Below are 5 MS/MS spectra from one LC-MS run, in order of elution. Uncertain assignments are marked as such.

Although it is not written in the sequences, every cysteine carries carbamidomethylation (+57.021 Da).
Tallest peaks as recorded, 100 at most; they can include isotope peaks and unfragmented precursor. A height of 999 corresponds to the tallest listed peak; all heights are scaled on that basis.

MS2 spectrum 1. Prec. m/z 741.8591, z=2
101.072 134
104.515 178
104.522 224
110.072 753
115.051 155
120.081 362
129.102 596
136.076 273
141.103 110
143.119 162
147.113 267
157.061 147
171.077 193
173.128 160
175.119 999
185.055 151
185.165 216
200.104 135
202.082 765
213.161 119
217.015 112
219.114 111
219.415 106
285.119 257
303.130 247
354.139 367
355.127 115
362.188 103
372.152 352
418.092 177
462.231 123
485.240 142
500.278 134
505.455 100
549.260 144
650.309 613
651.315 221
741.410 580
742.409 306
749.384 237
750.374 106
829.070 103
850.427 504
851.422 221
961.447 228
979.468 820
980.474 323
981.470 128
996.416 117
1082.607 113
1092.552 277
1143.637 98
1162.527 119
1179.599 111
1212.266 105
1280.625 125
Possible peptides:
1. SNTSIETVTSTADR isolated at M+1	99%
Fragment matches:
- 175.12: y1
- 185.06: b2-17
- 202.08: b2
- 285.12: b3-18
- 303.13: b3
- 372.15: b4-18
- 462.23: y4
- 485.24: b5-18
- 549.26: y5
- 650.31: y6
- 651.32: y6 iso1
- 749.38: y7
- 850.43: y8
- 961.45: y9-18
- 979.47: y9
- 980.47: y9 iso1
- 981.47: y9 iso2
- 1092.55: y10
- 1179.60: y11
- 1280.63: y12

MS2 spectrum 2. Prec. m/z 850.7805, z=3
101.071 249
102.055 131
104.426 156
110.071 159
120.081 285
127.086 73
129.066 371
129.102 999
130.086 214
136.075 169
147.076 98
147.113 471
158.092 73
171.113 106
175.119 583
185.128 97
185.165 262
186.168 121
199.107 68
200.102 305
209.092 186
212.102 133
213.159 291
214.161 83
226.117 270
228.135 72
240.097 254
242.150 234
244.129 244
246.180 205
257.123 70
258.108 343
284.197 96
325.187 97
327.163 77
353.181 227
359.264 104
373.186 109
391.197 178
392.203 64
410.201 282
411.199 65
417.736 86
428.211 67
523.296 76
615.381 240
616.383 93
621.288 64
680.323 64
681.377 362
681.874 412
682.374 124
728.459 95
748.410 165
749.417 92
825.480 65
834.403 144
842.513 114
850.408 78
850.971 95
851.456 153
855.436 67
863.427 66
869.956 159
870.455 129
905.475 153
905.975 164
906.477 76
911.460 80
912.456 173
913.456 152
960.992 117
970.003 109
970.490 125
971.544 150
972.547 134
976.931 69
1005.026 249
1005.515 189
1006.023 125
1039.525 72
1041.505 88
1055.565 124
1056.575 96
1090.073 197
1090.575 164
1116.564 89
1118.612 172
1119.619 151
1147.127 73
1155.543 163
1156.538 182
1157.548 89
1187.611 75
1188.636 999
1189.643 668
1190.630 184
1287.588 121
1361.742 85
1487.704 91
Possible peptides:
1. EQLGLAQAGADNGLRPPPQVQPHR isolated at M+1	90%
Fragment matches:
- 101.07: imm Q
- 102.06: a1
- 110.07: imm H
- 158.09: y1-17
- 175.12: y1
- 200.10: internal AGA
- 240.10: b2-18
- 242.15: internal GLA
- 257.12: internal QAG
- 258.11: b2
- 284.20: internal LGL
- 325.19: internal PQV
- 353.18: b3-18
- 410.20: b4-18
- 428.21: b4
- 523.30: b5-18
- 748.41: y13^2+
- 869.96: y16^2+
- 870.46: y16^2+ iso1
- 905.48: y17^2+
- 905.98: y17^2+ iso1
- 906.48: y17^2+ iso2
- 960.99: y18-17^2+
- 1005.03: y19^2+
- 1055.57: y9
- 1056.58: y9 iso1
- 1090.07: y21^2+
- 1090.58: y21^2+ iso1

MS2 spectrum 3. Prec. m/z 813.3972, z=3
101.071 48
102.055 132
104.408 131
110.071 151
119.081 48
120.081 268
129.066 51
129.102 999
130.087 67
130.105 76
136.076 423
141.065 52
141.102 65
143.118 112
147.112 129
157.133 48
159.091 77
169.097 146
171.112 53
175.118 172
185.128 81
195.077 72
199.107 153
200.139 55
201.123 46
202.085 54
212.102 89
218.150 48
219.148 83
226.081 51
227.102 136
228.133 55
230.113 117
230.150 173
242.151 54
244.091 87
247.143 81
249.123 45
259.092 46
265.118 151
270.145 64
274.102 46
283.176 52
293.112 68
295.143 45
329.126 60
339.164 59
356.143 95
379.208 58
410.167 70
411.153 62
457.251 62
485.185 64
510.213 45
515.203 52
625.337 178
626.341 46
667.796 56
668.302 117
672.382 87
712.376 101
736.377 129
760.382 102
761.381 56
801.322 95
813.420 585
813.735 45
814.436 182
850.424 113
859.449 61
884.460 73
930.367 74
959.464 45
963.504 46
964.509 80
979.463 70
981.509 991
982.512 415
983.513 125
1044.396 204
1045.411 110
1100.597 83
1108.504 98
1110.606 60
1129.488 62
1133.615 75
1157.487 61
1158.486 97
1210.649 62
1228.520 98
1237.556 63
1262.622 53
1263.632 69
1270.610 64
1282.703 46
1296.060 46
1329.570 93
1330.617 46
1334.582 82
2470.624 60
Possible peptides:
1. M[Oxidation]LNWE[Dehydrated]EENIATKPATSPAPAGGR	40%
2. M[Oxidation]LNWEE[Dehydrated]ENIATKPATSPAPAGGR	25%
3. M[Oxidation]LNWEEE[Dehydrated]NIATKPATSPAPAGGR	20%
Positional isomers that this scan does not fully resolve.
Fragment matches (top candidate):
- 102.06: imm E
- 159.09: imm W
- 175.12: y1
- 270.15: internal PAT
- 457.25: y5
- 625.34: y7
- 626.34: y7 iso1
- 712.38: y8
- 801.32: b6
- 884.46: y10
- 930.37: b7
- 963.50: y11-18
- 981.51: y11
- 982.51: y11 iso1
- 983.51: y11 iso2
- 1044.40: b8
- 1129.49: a9
- 1157.49: b9
- 1210.65: y13
- 1228.52: b10
- 1329.57: b11

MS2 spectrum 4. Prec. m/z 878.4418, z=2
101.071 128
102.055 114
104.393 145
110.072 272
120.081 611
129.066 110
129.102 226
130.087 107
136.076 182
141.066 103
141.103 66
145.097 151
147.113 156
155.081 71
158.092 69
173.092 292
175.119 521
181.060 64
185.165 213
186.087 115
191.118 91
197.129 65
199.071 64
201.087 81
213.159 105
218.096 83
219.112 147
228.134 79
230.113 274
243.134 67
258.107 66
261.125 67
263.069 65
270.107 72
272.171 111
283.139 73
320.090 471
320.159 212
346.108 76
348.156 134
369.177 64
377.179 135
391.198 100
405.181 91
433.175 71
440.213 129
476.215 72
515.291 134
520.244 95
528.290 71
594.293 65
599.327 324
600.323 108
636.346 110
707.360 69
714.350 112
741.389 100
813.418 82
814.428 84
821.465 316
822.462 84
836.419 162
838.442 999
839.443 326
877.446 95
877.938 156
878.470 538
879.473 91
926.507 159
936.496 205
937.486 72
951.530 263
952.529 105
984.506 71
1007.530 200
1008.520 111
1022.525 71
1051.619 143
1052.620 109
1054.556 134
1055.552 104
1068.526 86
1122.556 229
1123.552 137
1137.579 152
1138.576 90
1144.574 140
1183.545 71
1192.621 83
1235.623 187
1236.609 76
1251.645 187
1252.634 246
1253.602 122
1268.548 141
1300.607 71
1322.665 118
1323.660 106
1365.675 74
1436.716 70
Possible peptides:
1. TAFAELDADGKGSFAVR isolated at M+1	99%
Fragment matches:
- 102.06: imm E
- 120.08: imm F
- 145.10: a2
- 155.08: b2-18
- 158.09: y1-17
- 173.09: b2
- 175.12: y1
- 320.16: b3
- 348.16: internal FAE
- 391.20: b4
- 520.24: b5
- 636.35: y6
- 821.47: y8
- 822.46: y8 iso1
- 877.94: p^2+
- 936.50: y9
- 1007.53: y10
- 1122.56: y11
- 1123.55: y11 iso1
- 1235.62: y12

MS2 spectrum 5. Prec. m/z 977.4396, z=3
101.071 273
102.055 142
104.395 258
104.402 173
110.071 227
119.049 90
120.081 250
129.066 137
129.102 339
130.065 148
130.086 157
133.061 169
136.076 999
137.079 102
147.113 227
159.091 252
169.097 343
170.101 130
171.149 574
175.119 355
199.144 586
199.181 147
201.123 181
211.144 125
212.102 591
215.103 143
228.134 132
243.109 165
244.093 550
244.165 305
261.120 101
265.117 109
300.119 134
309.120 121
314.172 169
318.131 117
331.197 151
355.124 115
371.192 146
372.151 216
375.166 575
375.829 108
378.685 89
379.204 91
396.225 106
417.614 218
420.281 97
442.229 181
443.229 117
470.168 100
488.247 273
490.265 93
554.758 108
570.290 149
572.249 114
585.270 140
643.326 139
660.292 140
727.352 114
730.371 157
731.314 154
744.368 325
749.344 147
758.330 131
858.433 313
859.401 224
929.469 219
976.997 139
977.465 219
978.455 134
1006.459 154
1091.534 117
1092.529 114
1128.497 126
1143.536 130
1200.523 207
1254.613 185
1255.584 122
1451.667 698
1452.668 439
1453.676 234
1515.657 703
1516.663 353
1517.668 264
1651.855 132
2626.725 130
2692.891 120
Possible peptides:
1. VVDQQNAGDPN[Deamidated]YLPM[Oxidation]AGHFDTSFAYR	40%
2. VVDQQN[Deamidated]AGDPNYLPM[Oxidation]AGHFDTSFAYR	35%
3. VVDQQNAGDPNYLPM[Oxidation]AGHFDTSFAYR isolated at M+1	10%
Deamidation and a 13C precursor both add about 1 Da.
Fragment matches (top candidate):
- 101.07: imm Q
- 110.07: imm H
- 120.08: imm F
- 136.08: imm Y
- 137.08: imm Y iso1
- 171.15: a2
- 175.12: y1
- 199.14: b2
- 243.11: internal NAG
- 244.09: internal AGD
- 314.17: b3
- 372.15: internal DQQ
- 442.23: b4
- 570.29: b5
- 643.33: y5
- 727.35: y6-17
- 744.37: y6
- 749.34: y13-18^2+
- 758.33: y13^2+
- 859.40: y7
- 1006.46: y8
- 1143.54: y9
- 1200.52: y10
- 1451.67: y13-64
- 1452.67: y13-64 iso1
- 1453.68: y13-64 iso2
- 1515.66: y13
- 1516.66: y13 iso1
- 1517.67: y13 iso2

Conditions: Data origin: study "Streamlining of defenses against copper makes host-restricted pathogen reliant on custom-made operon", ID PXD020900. The sample comes from Bordetella bronchiseptica. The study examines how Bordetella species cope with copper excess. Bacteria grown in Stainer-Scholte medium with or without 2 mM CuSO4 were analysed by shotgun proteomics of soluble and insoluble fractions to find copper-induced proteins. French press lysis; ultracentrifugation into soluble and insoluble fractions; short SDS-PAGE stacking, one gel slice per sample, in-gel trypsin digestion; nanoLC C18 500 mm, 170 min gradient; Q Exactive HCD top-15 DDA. The sample: material: cells; medium: Stainer-Scholte medium. Peptides were generated by digestion with trypsin. Instrument for these spectra: Q Exactive.